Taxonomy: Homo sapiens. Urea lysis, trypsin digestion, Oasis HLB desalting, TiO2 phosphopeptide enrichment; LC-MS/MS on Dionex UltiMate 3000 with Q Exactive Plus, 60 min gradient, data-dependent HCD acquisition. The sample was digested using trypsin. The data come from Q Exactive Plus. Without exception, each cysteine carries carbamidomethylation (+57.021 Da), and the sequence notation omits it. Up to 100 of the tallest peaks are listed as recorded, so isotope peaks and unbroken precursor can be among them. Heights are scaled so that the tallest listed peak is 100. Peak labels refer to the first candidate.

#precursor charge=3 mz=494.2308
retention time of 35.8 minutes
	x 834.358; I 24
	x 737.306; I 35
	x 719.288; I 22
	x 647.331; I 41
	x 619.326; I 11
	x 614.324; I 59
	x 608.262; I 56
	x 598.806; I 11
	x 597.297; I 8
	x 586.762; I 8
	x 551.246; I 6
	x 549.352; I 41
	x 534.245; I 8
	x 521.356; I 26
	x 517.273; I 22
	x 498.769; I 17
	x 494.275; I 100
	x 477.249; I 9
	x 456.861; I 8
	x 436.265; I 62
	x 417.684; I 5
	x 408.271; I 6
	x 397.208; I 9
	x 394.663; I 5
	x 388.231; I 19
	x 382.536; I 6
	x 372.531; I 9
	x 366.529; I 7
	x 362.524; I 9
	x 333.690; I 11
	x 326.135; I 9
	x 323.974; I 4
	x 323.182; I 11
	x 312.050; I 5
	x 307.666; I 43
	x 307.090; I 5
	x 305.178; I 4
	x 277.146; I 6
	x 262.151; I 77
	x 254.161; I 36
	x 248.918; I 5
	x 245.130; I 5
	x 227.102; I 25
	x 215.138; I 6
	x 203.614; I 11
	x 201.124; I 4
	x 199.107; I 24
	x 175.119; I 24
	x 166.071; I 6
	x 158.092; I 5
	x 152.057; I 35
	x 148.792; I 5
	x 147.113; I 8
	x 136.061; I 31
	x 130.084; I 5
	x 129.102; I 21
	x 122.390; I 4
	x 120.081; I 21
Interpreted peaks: 175.119 -> y1 +R | 262.151 -> y2 +S | 551.246 -> y5 +SSD | 608.262 -> y6 +G | 737.306 -> y7 +E | 834.358 -> y8 +P | 417.684 -> y8^2+ | 254.161 -> b2 +RP | 534.245 -> b4 +S[+79.9663]I | 647.331 -> b5 +L | 158.092 -> y1-NH3 | 719.288 -> y7-H2O | 323.182 -> b3-H3PO4 | 436.265 -> b4-H3PO4 | 549.352 -> b5-H3PO4 | 388.231 -> b7-H3PO4^2+ | 199.107 -> PE-CO internal | 227.102 -> PE internal | 397.208 -> LPEG internal
Possible identities:
1. RPS[+79.9663]ILPEGSSDSR (confidence 99%)
Mods: phosphorylation on S3
Calculated mass: 1479.6719 Da
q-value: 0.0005
Protein: Rho guanine nucleotide exchange factor 5 (ARHGEF5, Q12774)
Protein's organism: Homo sapiens
Measured neutral mass: 1479.671 Da
Order taken from the database: R1-P2, S3-I4, S9-D11